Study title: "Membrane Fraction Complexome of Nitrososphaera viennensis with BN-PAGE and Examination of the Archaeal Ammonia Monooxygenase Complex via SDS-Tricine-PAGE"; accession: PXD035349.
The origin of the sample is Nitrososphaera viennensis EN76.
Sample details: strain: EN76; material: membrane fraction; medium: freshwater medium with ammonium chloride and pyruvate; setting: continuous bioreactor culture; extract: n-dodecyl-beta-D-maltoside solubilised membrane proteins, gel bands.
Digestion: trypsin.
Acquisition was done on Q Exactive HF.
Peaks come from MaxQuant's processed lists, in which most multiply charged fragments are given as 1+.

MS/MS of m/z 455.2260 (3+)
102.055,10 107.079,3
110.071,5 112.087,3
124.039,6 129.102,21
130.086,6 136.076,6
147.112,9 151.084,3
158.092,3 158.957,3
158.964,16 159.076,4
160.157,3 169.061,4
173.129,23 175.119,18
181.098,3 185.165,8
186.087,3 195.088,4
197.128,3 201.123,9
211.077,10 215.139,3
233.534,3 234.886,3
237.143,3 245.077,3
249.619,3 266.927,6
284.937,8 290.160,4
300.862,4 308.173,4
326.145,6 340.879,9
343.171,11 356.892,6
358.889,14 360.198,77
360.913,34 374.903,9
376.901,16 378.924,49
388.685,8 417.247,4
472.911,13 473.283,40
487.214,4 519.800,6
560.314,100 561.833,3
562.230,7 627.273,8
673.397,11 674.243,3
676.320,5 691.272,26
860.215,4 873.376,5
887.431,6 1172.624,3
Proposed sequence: GM(+15.99)KNDELSIGQR (confidence 0.99)
Modified residues: oxidation on M2
Intensity explained: 51%
Bonds covered: 6 of 11
Species: Nitrososphaera viennensis
Assigned peaks:
102.055,imm(E)
112.087,imm(R-NH3)
158.092,y1-NH3
173.129,internal LS-CO
175.119,y1
186.087,internal GQ
201.123,internal LS
237.143,y4 2+
245.077,internal DE
343.171,y3-NH3
360.198,y3
473.283,y4
487.214,internal KNDE
560.314,y5
562.230,b5
627.273,b6-CH4SO
673.397,y6
674.243,b6-NH3
691.272,b6
873.376,b8-H2O